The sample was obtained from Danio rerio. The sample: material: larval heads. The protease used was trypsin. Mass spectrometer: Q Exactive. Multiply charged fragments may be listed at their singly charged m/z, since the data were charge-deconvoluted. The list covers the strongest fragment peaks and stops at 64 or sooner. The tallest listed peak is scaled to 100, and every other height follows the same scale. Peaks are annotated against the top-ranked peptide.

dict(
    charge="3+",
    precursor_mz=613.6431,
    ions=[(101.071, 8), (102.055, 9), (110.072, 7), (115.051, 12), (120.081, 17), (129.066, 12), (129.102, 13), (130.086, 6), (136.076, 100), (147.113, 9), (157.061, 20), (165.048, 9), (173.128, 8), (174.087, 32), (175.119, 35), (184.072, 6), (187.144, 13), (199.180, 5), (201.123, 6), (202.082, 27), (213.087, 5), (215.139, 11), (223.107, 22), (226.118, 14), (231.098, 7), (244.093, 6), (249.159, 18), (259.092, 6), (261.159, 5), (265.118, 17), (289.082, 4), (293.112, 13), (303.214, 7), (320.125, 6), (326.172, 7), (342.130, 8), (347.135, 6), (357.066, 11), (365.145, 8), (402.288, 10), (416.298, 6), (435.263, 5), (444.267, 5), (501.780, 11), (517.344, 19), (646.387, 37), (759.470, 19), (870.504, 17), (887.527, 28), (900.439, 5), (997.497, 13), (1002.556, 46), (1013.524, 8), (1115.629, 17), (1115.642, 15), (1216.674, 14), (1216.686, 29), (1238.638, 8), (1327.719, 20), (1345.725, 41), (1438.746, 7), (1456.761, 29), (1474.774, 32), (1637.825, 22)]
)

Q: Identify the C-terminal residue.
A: Arginine [R].

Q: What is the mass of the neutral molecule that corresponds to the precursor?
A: The value is 1837.907 Da, the product of (m/z − 1.00728) and 3.

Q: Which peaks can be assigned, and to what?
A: 175.119 y1 +R; 303.214 y2 +K; 416.298 y3 +L; 517.344 y4 +T; 646.387 y5 +E; 759.470 y6 +L; 887.527 y7 +Q; 444.267 y7 2+; 1002.556 y8 +D; 501.780 y8 2+; 1115.642 y9 +L; 1216.686 y10 +T; 1345.725 y11 +E; 1474.774 y12 +E; 1637.825 y13 +Y; 202.082 b2 +NS; 365.145 b3 +Y; 870.504 y7-NH3; 435.263 y7-H2O 2+; 1327.719 y11-H2O; 1456.761 y12-H2O; 184.072 b2-H2O; 347.135 b3-H2O; 174.087 a2; 187.144 int. TL-CO; 213.087 int. ET-H2O; 215.139 int. TL; 231.098 int. ET; 244.093 int. DQ; 259.092 int. EE; 265.118 int. YE-CO; 293.112 int. YE; 101.071 immonium Q; 102.055 immonium E; 136.076 immonium Y

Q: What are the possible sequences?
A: NSYEETLDQLETLKR
Match confidence: firm

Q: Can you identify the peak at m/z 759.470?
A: The ion y6 accounts for m/z 759.470: the last 6 residues (LETLKR), charge 1+.